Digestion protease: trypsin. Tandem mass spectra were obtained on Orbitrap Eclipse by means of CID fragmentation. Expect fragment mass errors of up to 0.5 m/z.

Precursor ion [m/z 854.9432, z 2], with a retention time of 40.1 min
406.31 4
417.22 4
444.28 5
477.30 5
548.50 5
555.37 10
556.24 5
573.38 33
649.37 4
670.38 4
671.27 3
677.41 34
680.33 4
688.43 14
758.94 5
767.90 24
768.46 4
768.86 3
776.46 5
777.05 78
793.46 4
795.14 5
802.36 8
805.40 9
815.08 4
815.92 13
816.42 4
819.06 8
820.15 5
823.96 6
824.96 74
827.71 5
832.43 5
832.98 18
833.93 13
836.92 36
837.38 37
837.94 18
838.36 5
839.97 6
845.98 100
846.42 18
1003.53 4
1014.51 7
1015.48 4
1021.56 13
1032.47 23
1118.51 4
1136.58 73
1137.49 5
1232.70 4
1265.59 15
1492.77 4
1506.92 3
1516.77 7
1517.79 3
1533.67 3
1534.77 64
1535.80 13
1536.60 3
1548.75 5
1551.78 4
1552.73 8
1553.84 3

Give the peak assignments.
444.28 -> y3; 573.38 -> y4; 688.43 -> y5; 1032.47 -> y9; 1232.70 -> y11; 406.31 -> b1; 477.30 -> b2; 548.50 -> b3; 677.41 -> b4; 805.40 -> b6; 1021.56 -> b8; 1136.58 -> b9; 1265.59 -> b10; 1534.77 -> b12; 767.90 -> b12(2+); 555.37 -> y4-H2O; 670.38 -> y5-H2O; 1014.51 -> y9-H2O; 1003.53 -> b8-H2O; 1118.51 -> b9-H2O; 1516.77 -> b12-H2O; 649.37 -> a4; 845.98 -> precursor-H2O(2+); 556.24 -> y4-H2O iso1; 1137.49 -> b9 iso1; 1535.80 -> b12 iso1

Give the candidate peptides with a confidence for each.
[+304.2071]-TAAEGASEDELRR (prob. 99%)

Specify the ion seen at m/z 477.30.
Peak m/z 477.30 -> b2: the first 2 residues (TA), charge 1+.